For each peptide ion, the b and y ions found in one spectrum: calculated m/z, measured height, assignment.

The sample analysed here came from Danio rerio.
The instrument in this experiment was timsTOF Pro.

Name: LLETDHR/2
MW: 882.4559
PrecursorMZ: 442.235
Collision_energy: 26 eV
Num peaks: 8
175.119 13 y(1)
312.178 22 y(2)
356.218 5 b(3)
427.205 15 y(3)
528.253 47 y(4)
657.295 100 y(5)
709.352 8 b(6)
770.379 24 y(6)

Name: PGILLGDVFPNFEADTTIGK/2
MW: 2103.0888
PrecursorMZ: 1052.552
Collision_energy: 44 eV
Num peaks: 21
268.166 41 b(3)
317.218 17 y(3)
381.250 46 b(4)
418.266 29 y(4)
494.334 100 b(5)
519.314 52 y(5)
551.355 40 b(6)
634.341 6 y(6)
666.382 24 b(7)
705.378 34 y(7)
765.451 66 b(8)
834.420 22 y(8)
912.519 52 b(9)
981.489 7 y(9)
1009.572 15 b(10)
1095.532 7 y(10)
1192.584 23 y(11)
1270.683 7 b(12)
1339.653 17 y(12)
1438.721 9 y(13)
1610.770 17 y(15)

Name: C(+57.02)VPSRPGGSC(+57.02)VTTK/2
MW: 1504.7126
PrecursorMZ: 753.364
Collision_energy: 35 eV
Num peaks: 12
248.160 15 y(2)
260.106 26 b(2)
349.208 17 y(3)
448.277 12 y(4)
600.292 11 b(5)
754.366 100 b(7)
809.382 5 y(8)
906.435 8 y(9)
1058.451 17 b(10)
1062.536 14 y(10)
1246.621 11 y(12)
1258.567 3 b(12)

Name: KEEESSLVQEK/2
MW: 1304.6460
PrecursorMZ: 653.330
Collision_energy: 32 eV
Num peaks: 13
258.145 69 b(2)
387.187 43 b(3)
404.214 80 y(3)
503.282 65 y(4)
516.230 75 b(4)
690.294 41 b(6)
703.398 18 y(6)
790.430 39 y(7)
803.378 88 b(7)
902.447 18 b(8)
919.473 100 y(8)
1048.516 24 y(9)
1177.558 25 y(10)

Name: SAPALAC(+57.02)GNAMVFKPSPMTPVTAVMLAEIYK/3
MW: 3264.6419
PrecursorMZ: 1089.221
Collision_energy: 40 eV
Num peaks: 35
310.176 8 y(2)
327.166 41 b(4)
423.260 41 y(3)
440.250 44 b(5)
511.287 10 b(6)
519.289 32 y(9)^2
552.303 34 y(4)
623.340 20 y(5)
667.873 24 y(12)^2
671.318 35 b(7)
718.397 42 y(13)^2
728.340 20 b(8)
736.424 30 y(6)
758.376 33 b(15)^2
801.892 43 b(16)^2
842.383 11 b(9)
850.418 66 b(17)^2
867.464 19 y(7)
913.420 12 b(10)
924.486 26 y(17)^2
966.462 26 b(19)^2
966.533 18 y(8)
988.533 44 y(18)^2
1037.570 100 y(9)
1044.460 40 b(11)
1062.068 17 y(19)^2
1064.523 8 b(21)^2
1111.602 34 y(20)^2
1143.529 19 b(12)
1177.122 44 y(21)^2
1212.641 21 y(22)^2
1265.620 26 b(25)^2
1298.173 61 y(24)^2
1357.680 8 b(27)^2
1378.188 18 y(25)^2

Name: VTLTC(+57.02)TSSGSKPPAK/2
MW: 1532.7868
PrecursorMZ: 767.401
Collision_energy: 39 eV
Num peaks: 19
314.207 18 b(3)
315.203 18 y(3)
412.255 100 y(4)
415.255 26 b(4)
540.350 10 y(5)
575.286 12 b(5)
627.382 11 y(6)
676.333 12 b(6)
684.404 15 y(7)
763.365 2 b(7)
771.436 9 y(8)
858.468 25 y(9)
907.419 11 b(9)
959.516 10 y(10)
1119.546 8 y(11)
1122.546 7 b(11)
1219.599 7 b(12)
1220.594 6 y(12)
1333.678 2 y(13)

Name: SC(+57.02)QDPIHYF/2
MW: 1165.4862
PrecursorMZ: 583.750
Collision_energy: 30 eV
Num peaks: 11
248.070 78 b(2)
329.150 83 y(2)
376.129 98 b(3)
466.208 98 y(3)
491.155 61 b(4)
579.293 43 y(4)
676.345 89 y(5)
791.372 43 y(6)
838.351 100 b(7)
919.431 96 y(7)
1001.415 24 b(8)

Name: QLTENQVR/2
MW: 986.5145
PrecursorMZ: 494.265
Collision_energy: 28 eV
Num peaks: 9
242.150 40 b(2)
274.187 41 y(2)
402.246 37 y(3)
516.289 44 y(4)
586.283 38 b(5)
645.331 58 y(5)
714.342 8 b(6)
746.379 100 y(6)
859.463 35 y(7)